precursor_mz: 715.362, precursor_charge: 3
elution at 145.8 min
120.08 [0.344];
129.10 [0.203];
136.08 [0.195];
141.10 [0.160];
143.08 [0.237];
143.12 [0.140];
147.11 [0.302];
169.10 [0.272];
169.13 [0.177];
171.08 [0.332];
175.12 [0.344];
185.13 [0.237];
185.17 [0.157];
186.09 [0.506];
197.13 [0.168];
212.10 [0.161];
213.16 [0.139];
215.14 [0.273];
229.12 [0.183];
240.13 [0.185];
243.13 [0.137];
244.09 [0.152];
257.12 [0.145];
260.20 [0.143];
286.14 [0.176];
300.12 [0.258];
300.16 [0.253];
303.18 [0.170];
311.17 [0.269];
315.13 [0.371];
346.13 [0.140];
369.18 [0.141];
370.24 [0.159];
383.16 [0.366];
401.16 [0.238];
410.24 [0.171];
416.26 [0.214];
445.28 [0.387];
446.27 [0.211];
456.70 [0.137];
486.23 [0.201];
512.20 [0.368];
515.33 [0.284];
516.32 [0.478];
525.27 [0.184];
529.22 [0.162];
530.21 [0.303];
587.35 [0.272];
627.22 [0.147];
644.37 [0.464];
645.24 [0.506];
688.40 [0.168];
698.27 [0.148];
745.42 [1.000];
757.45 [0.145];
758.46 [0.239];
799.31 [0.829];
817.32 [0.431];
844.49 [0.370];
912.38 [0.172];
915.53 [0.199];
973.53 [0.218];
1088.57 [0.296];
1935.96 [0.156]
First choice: (+26)-SGETEDATIADLAVGTAAGQIK, probability 90%
Mods: an acetaldehyde adduct on the N-terminus | Backbone bonds with an ion: 15 of 21 | Protein: Enolase (eno, B4EUF7) | Location: 373-394 | Species: Proteus mirabilis | Order not fixed by the main ion series: S1-G2, A7-T8, I9-L12, G19-Q20
Ions assigned:
120.08 [0.344] ?;
129.10 [0.203] y1-H2O;
136.08 [0.195] ?;
141.10 [0.160] ?;
143.08 [0.237] a2;
143.12 [0.140] ?;
147.11 [0.302] y1;
169.10 [0.272] ?;
169.13 [0.177] ?;
171.08 [0.332] b2;
175.12 [0.344] ?;
185.13 [0.237] int(IA);
185.17 [0.157] ?;
186.09 [0.506] int(GQ);
197.13 [0.168] int(TI-H2O);
212.10 [0.161] ?;
213.16 [0.139] ?;
215.14 [0.273] int(TI);
229.12 [0.183] int(DL);
240.13 [0.185] ?;
243.13 [0.137] ?;
244.09 [0.152] ?;
257.12 [0.145] int(AGQ);
260.20 [0.143] y2;
286.14 [0.176] ?;
300.12 [0.258] b3;
300.16 [0.253] int(IAD);
303.18 [0.170] ?;
311.17 [0.269] ?;
315.13 [0.371] ?;
346.13 [0.140] int(TED);
369.18 [0.141] ?;
370.24 [0.159] y3-H2O;
383.16 [0.366] b4-H2O;
401.16 [0.238] b4;
410.24 [0.171] ?;
416.26 [0.214] ?;
445.28 [0.387] y4;
446.27 [0.211] ?;
456.70 [0.137] ?;
486.23 [0.201] ?;
512.20 [0.368] b5-H2O;
515.33 [0.284] ?;
516.32 [0.478] y5;
525.27 [0.184] ?;
529.22 [0.162] ?;
530.21 [0.303] b5;
587.35 [0.272] y6;
627.22 [0.147] b6-H2O;
644.37 [0.464] ?;
645.24 [0.506] b6;
688.40 [0.168] y7;
698.27 [0.148] b7-H2O;
745.42 [1.000] y8;
757.45 [0.145] ?;
758.46 [0.239] ?;
799.31 [0.829] b8-H2O;
817.32 [0.431] b8;
844.49 [0.370] y9;
912.38 [0.172] ?;
915.53 [0.199] y10;
973.53 [0.218] ?;
1088.57 [0.296] ?;
1935.96 [0.156] ?

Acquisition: The study's record names Candida albicans and Proteus mirabilis HI4320. The sample was digested using trypsin. The spectra were recorded on Q Exactive HF.